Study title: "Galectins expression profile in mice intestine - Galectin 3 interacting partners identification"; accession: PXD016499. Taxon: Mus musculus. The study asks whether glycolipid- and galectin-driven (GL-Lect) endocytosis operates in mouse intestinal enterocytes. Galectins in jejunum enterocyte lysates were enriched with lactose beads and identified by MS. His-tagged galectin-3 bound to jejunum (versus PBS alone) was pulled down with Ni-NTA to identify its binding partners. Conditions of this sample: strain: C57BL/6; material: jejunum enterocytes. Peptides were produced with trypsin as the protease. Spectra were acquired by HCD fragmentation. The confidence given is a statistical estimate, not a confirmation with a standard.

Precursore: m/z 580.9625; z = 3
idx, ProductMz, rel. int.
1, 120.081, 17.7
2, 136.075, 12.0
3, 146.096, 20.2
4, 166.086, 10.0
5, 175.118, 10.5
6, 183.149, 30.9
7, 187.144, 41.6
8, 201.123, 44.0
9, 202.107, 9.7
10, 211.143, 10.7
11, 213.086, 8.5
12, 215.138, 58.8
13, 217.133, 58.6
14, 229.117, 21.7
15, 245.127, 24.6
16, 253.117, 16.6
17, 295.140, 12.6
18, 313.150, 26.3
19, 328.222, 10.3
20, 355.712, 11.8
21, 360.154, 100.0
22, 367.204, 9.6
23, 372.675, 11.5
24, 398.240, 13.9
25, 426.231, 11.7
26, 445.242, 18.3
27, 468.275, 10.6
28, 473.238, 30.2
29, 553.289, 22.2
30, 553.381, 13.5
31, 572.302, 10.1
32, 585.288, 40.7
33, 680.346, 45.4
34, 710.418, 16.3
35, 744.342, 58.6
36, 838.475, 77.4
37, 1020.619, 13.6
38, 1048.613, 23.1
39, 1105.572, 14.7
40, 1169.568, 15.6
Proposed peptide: [+26.0157]-FADIVPTNLPHM[+15.9949]TSR
Assignment confidence: very low
Fragment matches: immonium F (120.08); a1 (146.10); y1 (175.12); a2 (217.13); b2 (245.13); int PTN-H2O (295.14); int PTN (313.15); b3 (360.15); y6++ (372.68); int PTNL (426.23); a4 (445.24); b4 (473.24); y10-CH4SO++ (553.29); b5 (572.30); y10++ (585.29); y6-CH4SO (680.35); y6 (744.34); y10-CH4SO (1105.57); y10 (1169.57)